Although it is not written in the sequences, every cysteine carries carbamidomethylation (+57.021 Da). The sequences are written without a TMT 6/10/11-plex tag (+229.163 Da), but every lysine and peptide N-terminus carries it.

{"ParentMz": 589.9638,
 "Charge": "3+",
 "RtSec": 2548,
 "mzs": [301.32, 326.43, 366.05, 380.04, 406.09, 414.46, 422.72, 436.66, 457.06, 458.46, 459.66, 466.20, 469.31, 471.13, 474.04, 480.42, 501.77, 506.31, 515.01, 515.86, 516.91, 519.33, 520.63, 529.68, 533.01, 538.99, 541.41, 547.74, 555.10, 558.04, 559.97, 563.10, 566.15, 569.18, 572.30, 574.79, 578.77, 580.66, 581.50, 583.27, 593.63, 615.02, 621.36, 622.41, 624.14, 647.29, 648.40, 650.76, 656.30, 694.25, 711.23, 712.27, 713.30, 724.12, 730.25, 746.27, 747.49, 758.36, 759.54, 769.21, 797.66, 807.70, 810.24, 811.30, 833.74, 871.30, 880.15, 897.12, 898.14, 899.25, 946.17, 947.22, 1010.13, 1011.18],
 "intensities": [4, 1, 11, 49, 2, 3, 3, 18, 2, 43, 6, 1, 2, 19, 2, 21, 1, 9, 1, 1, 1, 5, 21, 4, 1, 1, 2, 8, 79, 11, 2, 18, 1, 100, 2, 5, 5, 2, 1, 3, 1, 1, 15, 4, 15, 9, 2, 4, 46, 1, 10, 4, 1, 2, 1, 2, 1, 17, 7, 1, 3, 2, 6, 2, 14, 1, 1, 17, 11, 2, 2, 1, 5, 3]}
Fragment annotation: 380.04 (b4++); 436.66 (b5++); 458.46 (b2); 459.66 (b2 iso1); 583.27 (y4); 621.36 (b3); 622.41 (b3 iso1); 647.29 (y10-NH3++ or y10-H2O++); 656.30 (y10++); 711.23 (y5); 712.27 (y5 iso1); 724.12 (b10++); 758.36 (b4); 759.54 (b4 iso1); 810.24 (y6); 811.30 (y6 iso1); 897.12 (y7); 898.14 (y7 iso1)
Shortlist:
#1 LDYHISVQNM(ox)M(ox)R, probability 99%
Molecular formula: C72[13C]4H123N20[15N]O23S2
Monoisotopic mass: 1766.8647 Da
Precursor error: +2.8 ppm
Explained intensity: 39%
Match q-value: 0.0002
From protein: ATP synthase peripheral stalk subunit b, mitochondrial (ATP5PB, P24539)
Species: Homo sapiens
Observed mass: 1766.870 Da

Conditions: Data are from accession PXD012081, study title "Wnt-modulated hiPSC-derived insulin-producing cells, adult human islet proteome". The sample was prepared from Homo sapiens. Sample conditions: run type: fraction series; material: hiPSC-derived pancreatic endocrine cells and adult pancreatic islets (mixed in TMT pool); extract: basic pH reversed-phase peptide fraction. Proteins were cut into peptides with trypsin. The peptide ions were fragmented by CID; the mass spectrometer was Orbitrap Fusion. Low-resolution MS/MS; allow 0.5 m/z on fragment masses.